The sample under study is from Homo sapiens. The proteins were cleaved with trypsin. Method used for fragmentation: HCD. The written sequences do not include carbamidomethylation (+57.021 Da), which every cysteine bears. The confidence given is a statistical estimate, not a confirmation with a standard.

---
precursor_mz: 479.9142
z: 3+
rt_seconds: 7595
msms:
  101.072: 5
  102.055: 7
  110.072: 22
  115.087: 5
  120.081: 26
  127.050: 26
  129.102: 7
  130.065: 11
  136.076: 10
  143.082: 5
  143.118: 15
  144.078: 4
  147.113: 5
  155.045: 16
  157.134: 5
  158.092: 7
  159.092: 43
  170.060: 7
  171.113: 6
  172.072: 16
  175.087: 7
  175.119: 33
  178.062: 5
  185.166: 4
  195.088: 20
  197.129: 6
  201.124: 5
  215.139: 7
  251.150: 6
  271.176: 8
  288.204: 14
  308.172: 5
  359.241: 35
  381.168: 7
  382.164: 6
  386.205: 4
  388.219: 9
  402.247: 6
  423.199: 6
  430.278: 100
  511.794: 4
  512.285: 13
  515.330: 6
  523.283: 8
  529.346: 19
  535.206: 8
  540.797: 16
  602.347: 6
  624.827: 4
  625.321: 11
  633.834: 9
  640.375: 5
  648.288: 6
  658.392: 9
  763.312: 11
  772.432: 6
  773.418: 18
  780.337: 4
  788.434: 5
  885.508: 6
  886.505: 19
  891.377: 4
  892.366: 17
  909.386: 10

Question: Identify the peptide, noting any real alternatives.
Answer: GNWGHLDQ(deam)VAALR 99%

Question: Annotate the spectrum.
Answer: {"175.119": "y(1)", "288.204": "y(2)", "359.241": "y(3)", "430.278": "y(4)", "529.346": "y(5)", "658.392": "y(6)", "773.418": "y(7)", "886.505": "y(8)", "512.285": "y(9)++", "540.797": "y(10)++", "633.834": "y(11)++", "172.072": "b(2)", "780.337": "b(7)", "909.386": "b(8)", "158.092": "y(1)-NH3", "271.176": "y(2)-NH3", "624.827": "y(11)-H2O++", "625.321": "y(11)-NH3++", "155.045": "b(2)-NH3", "535.206": "b(5)-NH3", "648.288": "b(6)-NH3", "763.312": "b(7)-NH3", "382.164": "b(7)-NH3++", "891.377": "b(8)-H2O", "892.366": "b(8)-NH3", "144.078": "a(2)", "115.087": "int(AA-CO)", "143.082": "int(AA)", "143.118": "int(VA-CO)", "171.113": "int(VA)", "195.088": "int(GH)", "251.150": "int(HL)", "308.172": "int(GHL)", "381.168": "int(WGH)", "423.199": "int(GHLD)", "110.072": "imm(H)", "159.092": "imm(W)"}

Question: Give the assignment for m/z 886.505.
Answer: It is y(8) at m/z 886.505: the last 8 residues (LDQVAALR), charge 1+.

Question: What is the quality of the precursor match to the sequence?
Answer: We calculate m/z 479.9126, so the error is +3.3 ppm.

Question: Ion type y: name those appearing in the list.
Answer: y1, y2, y3, y4, y5, y6, y7, y8, y9, y10 and y11.

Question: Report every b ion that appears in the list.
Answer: b2, b7 and b8.